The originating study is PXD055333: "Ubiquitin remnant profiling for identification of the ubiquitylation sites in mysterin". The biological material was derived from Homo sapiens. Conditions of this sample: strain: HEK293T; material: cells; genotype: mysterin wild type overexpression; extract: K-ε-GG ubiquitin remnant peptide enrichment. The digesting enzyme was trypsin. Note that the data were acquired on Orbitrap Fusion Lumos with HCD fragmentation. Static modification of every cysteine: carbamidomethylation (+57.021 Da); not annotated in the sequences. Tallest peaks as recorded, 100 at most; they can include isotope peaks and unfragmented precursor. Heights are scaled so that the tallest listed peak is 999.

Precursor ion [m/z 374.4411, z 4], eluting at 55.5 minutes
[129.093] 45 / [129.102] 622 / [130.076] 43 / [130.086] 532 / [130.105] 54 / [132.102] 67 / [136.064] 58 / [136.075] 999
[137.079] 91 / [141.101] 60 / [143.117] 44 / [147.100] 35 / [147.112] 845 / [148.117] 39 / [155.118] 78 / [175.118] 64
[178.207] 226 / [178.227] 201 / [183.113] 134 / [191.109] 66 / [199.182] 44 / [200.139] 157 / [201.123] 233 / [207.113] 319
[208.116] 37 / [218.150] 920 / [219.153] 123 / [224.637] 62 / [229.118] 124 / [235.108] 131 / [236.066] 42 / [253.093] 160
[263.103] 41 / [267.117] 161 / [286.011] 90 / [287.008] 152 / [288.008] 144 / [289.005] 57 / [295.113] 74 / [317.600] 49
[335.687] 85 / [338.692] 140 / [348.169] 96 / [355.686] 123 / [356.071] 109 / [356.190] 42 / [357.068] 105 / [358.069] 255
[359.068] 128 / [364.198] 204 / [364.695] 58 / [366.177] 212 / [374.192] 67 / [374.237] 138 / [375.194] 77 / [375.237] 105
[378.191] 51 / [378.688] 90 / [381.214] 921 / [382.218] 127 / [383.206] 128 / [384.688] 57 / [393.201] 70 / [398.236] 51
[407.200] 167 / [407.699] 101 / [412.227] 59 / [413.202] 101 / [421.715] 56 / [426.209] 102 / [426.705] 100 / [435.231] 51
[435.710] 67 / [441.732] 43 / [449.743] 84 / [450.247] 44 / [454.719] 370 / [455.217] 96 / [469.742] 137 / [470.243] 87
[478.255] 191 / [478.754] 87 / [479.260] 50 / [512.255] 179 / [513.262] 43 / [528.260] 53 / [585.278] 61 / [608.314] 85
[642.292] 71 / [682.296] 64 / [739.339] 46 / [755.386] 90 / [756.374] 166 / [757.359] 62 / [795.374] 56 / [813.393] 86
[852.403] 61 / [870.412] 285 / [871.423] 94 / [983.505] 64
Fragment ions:
147.11: y1 +K
218.15: y2 +A
381.21: y3 +Y
191.11: y3++
512.26: y4 +M
229.12: b2 +LD
366.18: b3 +H
608.31: b4 +K[+114.0429]
755.39: b5 +F
378.19: b5++
870.41: b6 +D
435.71: b6++
983.51: b7 +L
129.10: y1-H2O
130.09: y1-NH3
200.14: y2-H2O
348.17: b3-H2O
852.40: b6-H2O
426.71: b6-H2O++
201.12: a2
207.11: int YA-CO
235.11: int YA
253.09: int DH
263.10: int FD
267.12: int MY-CO
295.11: int MY
136.08: immonium Y
130.11: y1-H2O M+1
137.08: immonium Y M+1
148.12: y1 M+1
208.12: int YA-CO M+1
219.15: y2 M+1
382.22: y3 M+1
513.26: y4 M+1
Peptide call: LDHK[+114.0429]FDLMYAK (prob. 0.99)
Precursor error: +1.1 ppm
Explained intensity: 56%
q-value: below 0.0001
Precursor neutral mass: 1493.735 Da